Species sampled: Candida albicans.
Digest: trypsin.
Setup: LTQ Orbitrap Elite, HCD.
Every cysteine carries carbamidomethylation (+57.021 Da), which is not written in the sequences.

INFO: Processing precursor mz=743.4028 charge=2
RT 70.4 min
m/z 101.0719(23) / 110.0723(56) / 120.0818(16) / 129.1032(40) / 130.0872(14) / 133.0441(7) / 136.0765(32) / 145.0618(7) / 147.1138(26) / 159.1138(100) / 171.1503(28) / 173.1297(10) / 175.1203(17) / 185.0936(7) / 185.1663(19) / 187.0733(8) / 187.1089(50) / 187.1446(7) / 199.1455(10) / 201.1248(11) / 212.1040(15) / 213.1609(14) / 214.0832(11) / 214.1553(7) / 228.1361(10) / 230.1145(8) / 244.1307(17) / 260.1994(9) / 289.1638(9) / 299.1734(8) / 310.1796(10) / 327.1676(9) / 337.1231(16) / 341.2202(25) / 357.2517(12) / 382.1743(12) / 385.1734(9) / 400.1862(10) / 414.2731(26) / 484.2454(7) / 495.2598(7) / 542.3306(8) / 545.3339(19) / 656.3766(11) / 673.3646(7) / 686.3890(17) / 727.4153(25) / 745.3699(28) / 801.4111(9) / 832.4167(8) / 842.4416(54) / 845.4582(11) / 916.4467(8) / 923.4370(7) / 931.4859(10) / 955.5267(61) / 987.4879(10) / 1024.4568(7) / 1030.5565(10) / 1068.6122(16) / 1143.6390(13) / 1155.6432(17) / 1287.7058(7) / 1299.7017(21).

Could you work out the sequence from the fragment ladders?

Precursor m/z 743.4028, charge 2+, neutral mass 1484.791 Da.

y ladder as read from the C-terminus, with water plus a proton (19.018) as the base:
y1 147.1138: +128.0960 = K
y2 260.1994: +113.0856 = L/I
y3 357.2517: +97.0523 = P
y4 414.2731: +57.0214 = G
y5 542.3306: +128.0575 = Q
y6 656.3766: +114.0460 = N
y7 727.4153: +71.0387 = A
y8 842.4416: +115.0263 = D
y9 955.5267: +113.0851 = L/I
y10 1068.6122: +113.0855 = L/I
y11 1155.6432: +87.0310 = S
y13 1299.7017: +144.0585 = a gap (could be G + S, in either order)
Delta mass, final y ion to intact peptide (MH+): 186.10 = a gap (could be W, or S + V, in either order)

From the N-terminus, the b series, with one proton (1.007) as its origin:
b2 187.1089: +186.1016 = a gap (could be S + V, in either order)
b3 244.1307: +57.0218 = G

Between the cleavages of b 244.1307 and y 1155.6432, by the precursor mass: 87.03 = S

That gives {186.1016}GSSLLDANQGPLK; these steps do not settle the rest. L is written for L/I.

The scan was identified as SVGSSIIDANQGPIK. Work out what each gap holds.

SV accounts for the 186.1016 gap (calc. 186.100).
Its calculated mass is 1484.783 Da, and the precursor gives 1484.791.

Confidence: very strong
Fragment annotation:
mz,ion
101.0719,imm. Q
129.1032,y1-18
130.0872,y1-17
145.0618,internal GS
147.1138,y1
159.1138,a2
173.1297,internal SI-28
187.0733,internal DA
187.1089,b2
201.1248,internal SI
244.1307,b3
260.1994,y2
357.2517,y3
400.1862,b5-18
414.2731,y4
542.3306,y5
656.3766,y6
727.4153,y7
842.4416,y8
955.5267,y9
1068.6122,y10
1155.6432,y11
1299.7017,y13